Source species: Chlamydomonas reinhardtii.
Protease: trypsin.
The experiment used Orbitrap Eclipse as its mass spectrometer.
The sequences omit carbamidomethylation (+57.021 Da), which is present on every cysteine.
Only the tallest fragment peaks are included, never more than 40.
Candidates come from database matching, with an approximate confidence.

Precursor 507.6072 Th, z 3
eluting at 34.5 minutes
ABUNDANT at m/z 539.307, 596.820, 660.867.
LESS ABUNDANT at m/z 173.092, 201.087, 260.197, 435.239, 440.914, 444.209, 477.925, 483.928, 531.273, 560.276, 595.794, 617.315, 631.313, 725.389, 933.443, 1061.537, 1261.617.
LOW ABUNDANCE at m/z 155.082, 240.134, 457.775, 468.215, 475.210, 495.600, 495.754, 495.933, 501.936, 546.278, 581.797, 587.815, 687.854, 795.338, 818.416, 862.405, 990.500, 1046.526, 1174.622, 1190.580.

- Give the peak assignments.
  173.092: a2
201.087: b2
260.197: y2
440.914: y12^3+
444.209: b4
457.775: y9^2+
468.215: b8^2+
483.928: y13^3+
501.936: parent-NH3^3+
539.307: y10^2+
560.276: b10^2+
587.815: y11-H2O^2+
595.794: b11^2+
596.820: y11^2+
631.313: b12^2+
660.867: y12^2+
687.854: b13^2+
725.389: y13^2+
1174.622: y11-H2O
1190.580: b11
1261.617: b12

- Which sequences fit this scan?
  AEKDYGRDIAAAIK
ID confidence: 0.99
Other contenders: none found